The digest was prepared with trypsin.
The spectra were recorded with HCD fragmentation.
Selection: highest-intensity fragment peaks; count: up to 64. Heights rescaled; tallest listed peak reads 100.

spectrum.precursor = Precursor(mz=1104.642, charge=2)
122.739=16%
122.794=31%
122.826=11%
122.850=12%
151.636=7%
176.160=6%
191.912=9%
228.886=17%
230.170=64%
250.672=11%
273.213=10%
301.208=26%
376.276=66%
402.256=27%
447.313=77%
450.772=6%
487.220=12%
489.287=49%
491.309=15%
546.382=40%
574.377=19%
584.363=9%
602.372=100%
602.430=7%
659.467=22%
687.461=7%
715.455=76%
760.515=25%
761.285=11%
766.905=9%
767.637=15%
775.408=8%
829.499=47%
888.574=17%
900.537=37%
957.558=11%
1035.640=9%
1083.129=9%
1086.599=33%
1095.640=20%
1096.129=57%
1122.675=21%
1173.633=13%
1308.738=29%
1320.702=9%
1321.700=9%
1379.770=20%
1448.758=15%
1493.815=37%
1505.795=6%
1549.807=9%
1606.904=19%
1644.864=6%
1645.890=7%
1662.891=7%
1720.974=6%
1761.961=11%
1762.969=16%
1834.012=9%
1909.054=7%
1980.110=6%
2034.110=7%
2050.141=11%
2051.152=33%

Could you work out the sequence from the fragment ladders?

Precursor m/z = 1104.642, charge = 2+, neutral mass = 2207.269 Da.

In the y series, reading runs from the C-terminus and begins at water plus a proton (19.018):
y1 376.276: +357.258 = K(+229.16)
y2 447.313: +71.037 = A
y3 546.382: +99.069 = V
y4 659.467: +113.085 = L/I
y5 760.515: +101.048 = T
y6 888.574: +128.059 = Q
y7 1035.640: +147.066 = F
y8 1122.675: +87.035 = S
y ion 1308.738: +186.063 = a gap consistent with W, or A + D, or E + G
y ion 1379.770: +71.032 = A
y ion 1493.815: +114.045 = N
y ion 1606.904: +113.089 = L/I
How far from the last y ion to MH+? 601.37 = an unread stretch

b series | from N-terminus | start H+ (1.007):
b1 301.208: +300.201 = A with the terminal +229.16
b2 402.256: +101.048 = T
b3 489.287: +87.031 = S
b4 602.372: +113.085 = L/I
b5 715.455: +113.083 = L/I
b6 829.499: +114.044 = N
b7 900.537: +71.038 = A
b8 957.558: +57.021 = G
b9 1086.599: +129.041 = E
b10 1173.633: +87.034 = S
b11 1320.702: +147.069 = F
b12 1448.758: +128.056 = Q
b13 1549.807: +101.049 = T
b14 1662.891: +113.084 = L/I
b15 1761.961: +99.070 = V
From the last b ion up to MH+ less water: 428.31 = a gap consistent with A + K(+229.16)

The matched sequence, [TMT6plex]-ATSLINAGESFQTLVAK[TMT6plex], has a theoretical mass of 2207.257 Da. The ladders do not distinguish L from I.

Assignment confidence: 0.99
Interpreted peaks:
230.170,whole tag
273.213,a1
301.208,b1
376.276,y1
402.256,b2
447.313,y2
489.287,b3
546.382,y3
574.377,a4
584.363,b4-H2O
602.372,b4
659.467,y4
687.461,a5
715.455,b5
760.515,y5
829.499,b6
888.574,y6
900.537,b7
957.558,b8
1035.640,y7
1086.599,b9
1095.640,precursor-H2O^2
1096.129,precursor-NH3^2
1122.675,y8
1173.633,b10
1308.738,y10
1320.702,b11
1321.700,b11 isotope
1379.770,y11
1448.758,b12
1493.815,y12
1549.807,b13
1606.904,y13
1662.891,b14
1761.961,b15
1762.969,b15 isotope